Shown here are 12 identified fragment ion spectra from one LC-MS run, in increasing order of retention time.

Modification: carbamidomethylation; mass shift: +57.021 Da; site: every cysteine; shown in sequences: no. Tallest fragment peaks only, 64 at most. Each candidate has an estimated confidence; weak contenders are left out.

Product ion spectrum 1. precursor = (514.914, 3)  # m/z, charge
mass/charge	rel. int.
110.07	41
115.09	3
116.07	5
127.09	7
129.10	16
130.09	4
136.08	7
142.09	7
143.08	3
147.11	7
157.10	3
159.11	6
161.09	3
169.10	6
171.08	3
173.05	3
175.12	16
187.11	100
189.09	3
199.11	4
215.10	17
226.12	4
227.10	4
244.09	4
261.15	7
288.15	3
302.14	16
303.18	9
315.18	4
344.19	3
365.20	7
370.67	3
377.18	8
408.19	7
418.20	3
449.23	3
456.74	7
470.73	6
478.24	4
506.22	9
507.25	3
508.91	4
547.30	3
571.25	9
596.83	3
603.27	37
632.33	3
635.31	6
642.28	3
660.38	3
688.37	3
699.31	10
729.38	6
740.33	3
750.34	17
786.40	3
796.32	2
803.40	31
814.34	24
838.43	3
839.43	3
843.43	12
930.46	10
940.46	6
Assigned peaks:
- 175.12: y1
- 377.18: y3
- 506.22: y4
- 603.27: y5
- 302.14: y5 2+
- 740.33: y6
- 370.67: y6 2+
- 315.18: b3
- 478.24: b4
- 288.15: b5 2+
- 688.37: b6
- 803.40: b7
- 940.46: b8
- 470.73: b8 2+
- 660.38: a6
- 508.91: precursor-H2O 3+
- 110.07: imm H
- 136.08: imm Y
Shortlist:
  ASRYPIDHPESDR	almost certain
Probable second peptide in the scan: DVDGAYM[Oxidation]NK, charge 2, m/z 514.72; its peaks: y1 147.11, b2 215.10, y2 261.15, y3 408.19, y4 571.25, y5 642.28, y6 699.31, y7 814.34

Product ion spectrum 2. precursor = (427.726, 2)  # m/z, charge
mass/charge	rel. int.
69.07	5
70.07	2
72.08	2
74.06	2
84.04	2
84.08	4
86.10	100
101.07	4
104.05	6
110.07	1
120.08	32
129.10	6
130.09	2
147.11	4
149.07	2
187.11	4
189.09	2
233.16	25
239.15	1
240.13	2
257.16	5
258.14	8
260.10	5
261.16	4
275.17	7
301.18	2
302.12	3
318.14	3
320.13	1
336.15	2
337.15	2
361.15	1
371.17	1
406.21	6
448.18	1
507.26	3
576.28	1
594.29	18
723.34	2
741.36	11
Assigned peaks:
- 147.11: y1
- 275.17: y2
- 406.21: y3
- 507.26: y4
- 594.29: y5
- 741.36: y6
- 261.16: b2
- 129.10: y1-H2O
- 130.09: y1-NH3
- 257.16: y2-H2O
- 258.14: y2-NH3
- 576.28: y5-H2O
- 723.34: y6-H2O
- 233.16: a2
- 189.09: int. ST
- 260.10: int. MQ
- 302.12: int. STM-H2O
- 318.14: int. FST-H2O
- 320.13: int. STM
- 336.15: int. FST
- 361.15: int. TMQ
- 448.18: int. STMQ
- 74.06: imm T
- 84.04: imm Q-NH3
- 84.08: imm K-NH3
- 86.10: imm L/I
- 101.07: imm Q
- 104.05: imm M
- 120.08: imm F
Shortlist:
  IFSTMQK	almost certain

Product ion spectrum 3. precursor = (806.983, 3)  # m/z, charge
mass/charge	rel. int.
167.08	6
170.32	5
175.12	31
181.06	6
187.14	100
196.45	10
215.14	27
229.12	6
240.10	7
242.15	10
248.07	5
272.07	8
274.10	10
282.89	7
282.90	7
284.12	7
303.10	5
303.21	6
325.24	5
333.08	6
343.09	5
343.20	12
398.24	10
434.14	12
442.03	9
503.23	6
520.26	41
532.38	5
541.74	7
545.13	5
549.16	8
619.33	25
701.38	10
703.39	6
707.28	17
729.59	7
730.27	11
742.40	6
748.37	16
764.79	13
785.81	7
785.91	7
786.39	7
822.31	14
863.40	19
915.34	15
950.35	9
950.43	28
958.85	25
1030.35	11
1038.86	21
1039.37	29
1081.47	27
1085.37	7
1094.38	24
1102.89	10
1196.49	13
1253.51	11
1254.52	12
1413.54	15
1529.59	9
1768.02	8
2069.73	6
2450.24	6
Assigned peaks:
- 175.12: y1
- 303.21: y2
- 520.26: y4
- 619.33: y5
- 748.37: y6
- 863.40: y7
- 950.43: y8
- 1081.47: y9
- 1196.49: y10
- 1253.51: y11
- 1413.54: y12
- 707.28: y12 2+
- 764.79: y13 2+
- 822.31: y14 2+
- 915.34: y16 2+
- 958.85: y17 2+
- 1038.86: y18 2+
- 1102.89: y19 2+
- 215.14: b2
- 343.20: b3
- 503.23: b4
- 950.35: y17-NH3 2+
- 1030.35: y18-NH3 2+
- 1094.38: y19-NH3 2+
- 187.14: a2
- 229.12: int. EV
- 242.15: int. LQ
- 248.07: int. CS
- 274.10: int. SGE
- 333.08: int. DCG
- 1039.37: y18 2+ iso1
- 1254.52: y11 iso1
Shortlist:
  TLQCSGEDDCGDMSDEVGCKR	almost certain

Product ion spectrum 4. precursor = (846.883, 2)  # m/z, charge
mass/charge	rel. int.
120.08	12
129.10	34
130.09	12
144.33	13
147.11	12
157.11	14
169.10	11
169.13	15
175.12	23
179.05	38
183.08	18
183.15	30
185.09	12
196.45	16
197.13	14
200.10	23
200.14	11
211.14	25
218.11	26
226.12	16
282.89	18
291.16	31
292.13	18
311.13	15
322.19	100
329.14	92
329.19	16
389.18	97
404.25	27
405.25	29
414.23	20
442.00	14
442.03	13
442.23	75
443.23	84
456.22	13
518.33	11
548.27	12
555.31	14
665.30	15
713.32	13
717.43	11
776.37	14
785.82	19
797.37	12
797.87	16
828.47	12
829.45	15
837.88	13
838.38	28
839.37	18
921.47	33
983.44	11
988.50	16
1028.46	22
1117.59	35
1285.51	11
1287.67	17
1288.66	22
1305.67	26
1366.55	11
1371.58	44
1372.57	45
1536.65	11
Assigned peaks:
- 175.12: y1
- 322.19: y2
- 665.30: y5
- 1536.65: y13
- 456.22: b4
- 713.32: b6
- 1028.46: b9
- 1371.58: b12
- 157.11: y1-H2O
- 837.88: precursor-H2O 2+
- 838.38: precursor-NH3 2+
- 120.08: imm F
Shortlist:
  RPSDQEVSEPMDFR	highly likely

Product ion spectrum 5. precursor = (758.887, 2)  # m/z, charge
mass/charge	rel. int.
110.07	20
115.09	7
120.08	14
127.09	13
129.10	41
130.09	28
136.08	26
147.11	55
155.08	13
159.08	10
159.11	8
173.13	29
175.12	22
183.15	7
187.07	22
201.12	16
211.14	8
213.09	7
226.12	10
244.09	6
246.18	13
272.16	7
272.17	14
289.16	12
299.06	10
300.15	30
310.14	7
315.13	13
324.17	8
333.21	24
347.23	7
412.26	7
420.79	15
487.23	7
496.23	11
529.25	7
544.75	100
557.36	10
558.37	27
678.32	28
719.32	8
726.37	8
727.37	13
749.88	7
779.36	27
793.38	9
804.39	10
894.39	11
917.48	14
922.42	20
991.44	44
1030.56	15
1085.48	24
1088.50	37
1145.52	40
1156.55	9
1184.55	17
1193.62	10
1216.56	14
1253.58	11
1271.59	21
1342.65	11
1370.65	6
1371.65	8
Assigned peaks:
- 147.11: y1
- 246.18: y2
- 333.21: y3
- 201.12: b2
- 272.16: b3
- 793.38: b7
- 922.42: b8
- 1085.48: b9
- 1184.55: b10
- 1271.59: b11
- 1370.65: b12
- 129.10: y1-H2O
- 130.09: y1-NH3
- 1253.58: b11-H2O
- 173.13: a2
- 1342.65: a12
- 749.88: precursor-H2O 2+
- 136.08: imm Y
- 1371.65: b12 iso1
Shortlist:
  TVASRYDEYVSVK	almost certain

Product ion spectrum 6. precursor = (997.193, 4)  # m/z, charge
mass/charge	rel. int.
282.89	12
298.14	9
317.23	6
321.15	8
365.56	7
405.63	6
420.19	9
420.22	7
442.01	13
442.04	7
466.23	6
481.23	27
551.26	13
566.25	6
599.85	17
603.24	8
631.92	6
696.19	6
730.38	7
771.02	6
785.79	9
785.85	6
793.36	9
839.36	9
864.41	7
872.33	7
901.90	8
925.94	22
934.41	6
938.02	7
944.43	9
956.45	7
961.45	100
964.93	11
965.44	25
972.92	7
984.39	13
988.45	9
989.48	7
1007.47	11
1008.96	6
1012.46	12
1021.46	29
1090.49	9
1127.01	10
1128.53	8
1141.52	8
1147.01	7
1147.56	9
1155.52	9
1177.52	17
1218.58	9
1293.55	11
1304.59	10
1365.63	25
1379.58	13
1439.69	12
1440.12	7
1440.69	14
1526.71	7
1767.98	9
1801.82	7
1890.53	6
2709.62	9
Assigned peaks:
- 420.22: y3
- 551.26: y4
- 793.36: y6
- 864.41: y7
- 961.45: y8
- 481.23: y8 2+
- 1090.49: y9
- 1177.52: y10
- 1379.58: y12
- 972.92: y18 2+
- 603.24: b6
- 872.33: b9
- 1128.53: b11
- 1021.46: b19 2+
- 1127.01: b21 2+
- 1155.52: b22 2+
- 944.43: y8-NH3
- 1012.46: b19-H2O 2+
- 1147.01: b22-NH3 2+
- 1440.12: b28-NH3 2+
- 298.14: int. PAE
- 566.25: int. PNGPAE
Shortlist:
  TGNDQSPGDKKPETETDQLPNGPAESDSEPANQMSWK	highly likely

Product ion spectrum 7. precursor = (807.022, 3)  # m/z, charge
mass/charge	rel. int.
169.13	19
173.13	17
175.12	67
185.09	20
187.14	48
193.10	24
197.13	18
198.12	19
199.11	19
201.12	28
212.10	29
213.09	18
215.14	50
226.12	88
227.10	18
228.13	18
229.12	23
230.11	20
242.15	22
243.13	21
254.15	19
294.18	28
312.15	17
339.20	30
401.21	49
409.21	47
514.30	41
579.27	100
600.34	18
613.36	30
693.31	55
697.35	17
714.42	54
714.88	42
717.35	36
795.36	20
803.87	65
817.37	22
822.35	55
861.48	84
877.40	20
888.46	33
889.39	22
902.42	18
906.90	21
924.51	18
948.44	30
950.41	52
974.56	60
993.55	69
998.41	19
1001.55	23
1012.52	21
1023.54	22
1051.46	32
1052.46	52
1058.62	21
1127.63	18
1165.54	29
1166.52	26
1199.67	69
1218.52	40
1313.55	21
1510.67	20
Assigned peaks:
- 175.12: y1
- 579.27: y4
- 693.31: y5
- 822.35: y6
- 950.41: y7
- 1051.46: y8
- 1313.55: y10
- 803.87: y13 2+
- 795.36: y13-NH3 2+
- 193.10: a2
- 294.18: int. PPV
- 312.15: int. PVD
- 409.21: int. PPVD
Shortlist:
  GYYSNNNPPVDFTQENPFCR	highly likely

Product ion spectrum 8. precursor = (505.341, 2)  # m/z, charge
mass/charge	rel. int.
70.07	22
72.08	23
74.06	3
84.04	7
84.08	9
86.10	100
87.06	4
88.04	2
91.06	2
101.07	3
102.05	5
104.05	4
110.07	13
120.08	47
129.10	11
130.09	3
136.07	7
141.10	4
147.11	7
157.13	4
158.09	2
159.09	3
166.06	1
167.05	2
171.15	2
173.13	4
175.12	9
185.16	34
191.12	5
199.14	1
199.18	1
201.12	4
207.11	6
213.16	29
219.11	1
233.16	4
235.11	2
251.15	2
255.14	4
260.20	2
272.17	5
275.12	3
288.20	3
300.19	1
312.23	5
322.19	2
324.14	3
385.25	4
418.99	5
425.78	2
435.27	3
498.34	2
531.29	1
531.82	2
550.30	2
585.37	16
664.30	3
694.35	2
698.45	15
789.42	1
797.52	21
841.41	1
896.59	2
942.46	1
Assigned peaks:
- 175.12: y1
- 272.17: y2
- 385.25: y3
- 498.34: y4
- 585.37: y5
- 698.45: y6
- 797.52: y7
- 896.59: y8
- 213.16: b2
- 312.23: b3
- 158.09: y1-NH3
- 255.14: y2-NH3
- 185.16: a2
- 171.15: int. VV-CO
- 173.13: int. LS-CO
- 199.14: int. VV
- 201.12: int. LS
- 300.19: int. VLS
- 70.07: imm P
- 72.08: imm V
- 86.10: imm L/I
Shortlist:
  IVVLSLLPR	almost certain

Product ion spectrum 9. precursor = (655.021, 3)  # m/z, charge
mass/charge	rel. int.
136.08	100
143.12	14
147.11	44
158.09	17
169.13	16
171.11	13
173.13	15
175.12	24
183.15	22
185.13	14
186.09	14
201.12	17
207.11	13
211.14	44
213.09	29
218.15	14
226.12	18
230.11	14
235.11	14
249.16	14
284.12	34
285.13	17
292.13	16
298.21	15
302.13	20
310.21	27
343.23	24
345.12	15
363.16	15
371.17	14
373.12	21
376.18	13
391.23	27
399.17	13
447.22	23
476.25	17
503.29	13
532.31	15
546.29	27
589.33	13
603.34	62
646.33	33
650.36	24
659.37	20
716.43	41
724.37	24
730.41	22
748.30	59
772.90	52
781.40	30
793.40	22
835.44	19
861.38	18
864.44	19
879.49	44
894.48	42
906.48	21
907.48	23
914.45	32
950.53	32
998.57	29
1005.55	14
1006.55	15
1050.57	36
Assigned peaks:
- 147.11: y1
- 218.15: y2
- 532.31: y5
- 603.34: y6
- 716.43: y7
- 879.49: y8
- 950.53: y9
- 914.45: b9
- 201.12: y2-NH3
- 730.41: y15-NH3 2+
- 226.12: b2-H2O
- 235.11: b4-H2O 2+
- 136.08: imm Y
Shortlist:
  DKDQTVGLGVAYIANSIAK	highly likely

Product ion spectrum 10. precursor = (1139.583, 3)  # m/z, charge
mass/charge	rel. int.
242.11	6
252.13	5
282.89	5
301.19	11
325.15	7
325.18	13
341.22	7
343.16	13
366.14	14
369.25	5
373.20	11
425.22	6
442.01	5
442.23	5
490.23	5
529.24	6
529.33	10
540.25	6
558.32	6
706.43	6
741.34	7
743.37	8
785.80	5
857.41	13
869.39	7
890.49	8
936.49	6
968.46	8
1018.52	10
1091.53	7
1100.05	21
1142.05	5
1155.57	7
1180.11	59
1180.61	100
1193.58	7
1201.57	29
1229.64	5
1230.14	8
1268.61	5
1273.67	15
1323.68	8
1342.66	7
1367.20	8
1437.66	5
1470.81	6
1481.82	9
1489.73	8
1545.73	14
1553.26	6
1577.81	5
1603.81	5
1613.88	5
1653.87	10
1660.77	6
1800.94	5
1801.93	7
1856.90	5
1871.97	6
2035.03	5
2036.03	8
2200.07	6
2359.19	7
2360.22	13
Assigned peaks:
- 529.33: y5
- 1481.82: y14
- 1653.87: y16
- 1800.94: y17
- 1871.97: y18
- 936.49: y18 2+
- 2035.03: y19
- 2359.19: y22
- 1180.11: y22 2+
- 1229.64: y23 2+
- 1323.68: y25 2+
- 1367.20: y26 2+
- 1553.26: y30 2+
- 369.25: b4
- 1155.57: b12
- 325.18: int. PNI
- 343.16: int. VGAD
- 1180.61: y22 2+ iso1
- 1230.14: y23 2+ iso1
- 1801.93: y17 iso1
- 2036.03: y19 iso1
Shortlist:
  IVVGADESTSVPNIYAFGDIGEGRPELTPTAIK	highly likely

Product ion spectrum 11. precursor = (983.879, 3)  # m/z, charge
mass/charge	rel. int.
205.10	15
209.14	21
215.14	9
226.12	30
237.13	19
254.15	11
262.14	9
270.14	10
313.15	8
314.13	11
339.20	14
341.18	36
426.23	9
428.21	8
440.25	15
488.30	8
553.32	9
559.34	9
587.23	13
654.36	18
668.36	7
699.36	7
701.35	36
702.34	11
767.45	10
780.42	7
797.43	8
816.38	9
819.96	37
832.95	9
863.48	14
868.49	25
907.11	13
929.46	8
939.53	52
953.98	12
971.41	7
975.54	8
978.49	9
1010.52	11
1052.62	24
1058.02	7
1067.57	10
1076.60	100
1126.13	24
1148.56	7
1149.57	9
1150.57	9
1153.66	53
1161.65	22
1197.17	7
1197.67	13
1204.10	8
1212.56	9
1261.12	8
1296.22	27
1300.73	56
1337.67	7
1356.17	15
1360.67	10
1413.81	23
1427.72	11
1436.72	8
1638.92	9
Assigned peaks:
- 262.14: y2
- 488.30: y4
- 559.34: y5
- 1413.81: y14
- 1076.60: y21 2+
- 1126.13: y22 2+
- 1161.65: y23 2+
- 1197.17: y24 2+
- 1296.22: y26 2+
- 699.36: b8
- 975.54: y19-H2O 2+
- 254.15: b3-H2O
- 341.18: b4-H2O
- 780.42: b9-H2O
- 270.14: int. PTA
- 339.20: int. AAVP
- 440.25: int. PTAAV
- 1197.67: y24 2+ iso1
Shortlist:
  GLTSPTAAVPSSPVDRGQVSAITVVALLDK	highly likely

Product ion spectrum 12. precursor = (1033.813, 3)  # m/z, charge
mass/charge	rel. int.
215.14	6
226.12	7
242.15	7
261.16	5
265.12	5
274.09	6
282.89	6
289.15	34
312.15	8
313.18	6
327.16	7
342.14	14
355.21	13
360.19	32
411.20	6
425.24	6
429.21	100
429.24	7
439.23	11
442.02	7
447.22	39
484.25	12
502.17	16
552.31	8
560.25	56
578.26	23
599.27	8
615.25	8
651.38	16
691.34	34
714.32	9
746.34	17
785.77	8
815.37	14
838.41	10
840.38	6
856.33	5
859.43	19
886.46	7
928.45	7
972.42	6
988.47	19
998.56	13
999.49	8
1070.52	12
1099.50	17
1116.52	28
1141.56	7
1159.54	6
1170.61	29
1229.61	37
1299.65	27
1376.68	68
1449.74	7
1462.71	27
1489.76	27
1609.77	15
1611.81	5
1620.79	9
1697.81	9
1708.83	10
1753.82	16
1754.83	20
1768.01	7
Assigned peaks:
- 342.14: y3
- 502.17: y4
- 615.25: y5
- 714.32: y6
- 815.37: y7
- 928.45: y8
- 999.49: y9
- 1070.52: y10
- 1141.56: y11
- 972.42: b10
- 856.33: b9-NH3
Shortlist:
  SLDNDGDGVVSFEEFVTFAAALTVICHGE	highly likely

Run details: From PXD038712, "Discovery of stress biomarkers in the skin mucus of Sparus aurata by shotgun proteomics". Sample origin: Sparus aurata. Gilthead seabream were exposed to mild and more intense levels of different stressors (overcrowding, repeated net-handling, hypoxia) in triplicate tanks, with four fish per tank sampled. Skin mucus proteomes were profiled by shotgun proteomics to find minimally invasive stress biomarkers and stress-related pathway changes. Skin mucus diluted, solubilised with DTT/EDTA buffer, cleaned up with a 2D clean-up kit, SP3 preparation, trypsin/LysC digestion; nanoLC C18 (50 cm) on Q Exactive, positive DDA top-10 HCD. Experimental condition: material: skin mucus; treatment: hypoxia. Protease used: trypsin. Measurements were performed with Q Exactive as the instrument.